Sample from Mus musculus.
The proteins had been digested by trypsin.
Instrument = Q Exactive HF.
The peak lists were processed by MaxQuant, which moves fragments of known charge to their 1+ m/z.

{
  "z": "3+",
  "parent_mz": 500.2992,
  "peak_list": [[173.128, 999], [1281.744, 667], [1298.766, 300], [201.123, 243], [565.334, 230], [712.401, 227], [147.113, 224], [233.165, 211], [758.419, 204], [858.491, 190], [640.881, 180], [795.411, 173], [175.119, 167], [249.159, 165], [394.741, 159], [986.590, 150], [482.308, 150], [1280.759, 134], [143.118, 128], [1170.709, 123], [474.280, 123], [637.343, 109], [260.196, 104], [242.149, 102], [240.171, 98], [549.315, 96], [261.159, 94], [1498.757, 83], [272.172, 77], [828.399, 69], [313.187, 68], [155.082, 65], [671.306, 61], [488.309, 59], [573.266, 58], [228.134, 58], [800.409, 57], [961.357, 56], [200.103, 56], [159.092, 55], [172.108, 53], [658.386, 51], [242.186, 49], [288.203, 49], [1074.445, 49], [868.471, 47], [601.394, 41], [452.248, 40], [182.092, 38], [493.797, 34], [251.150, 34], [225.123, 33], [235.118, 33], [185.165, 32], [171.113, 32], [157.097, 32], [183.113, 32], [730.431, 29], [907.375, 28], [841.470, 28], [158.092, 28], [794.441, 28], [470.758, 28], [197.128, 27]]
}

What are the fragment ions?
y1 +K (147.113), y2 +L (260.196), y4 +EV (488.309), y5 +I (601.394), y6 +E (730.431), y7 +Q (858.491), y8 +K (986.590), y8^2 (493.797), y10 +AL (1170.709), y11 +Q (1298.766), b2 +TV (201.123), y2-H2O (242.186), y7-NH3 (841.470), y11-H2O (1280.759), y11-NH3 (1281.744), y11-H2O^2 (640.881), b2-H2O (183.113), a2 (173.128), internal QA-CO (172.108), internal QA (200.103), internal VQ (228.134), internal QAL (313.187)

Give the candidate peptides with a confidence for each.
1. TVQALKQEIEVLK (high, 99%)

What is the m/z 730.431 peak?
m/z 730.431 corresponds to y6, i.e. the last 6 residues (EIEVLK), charge 1+.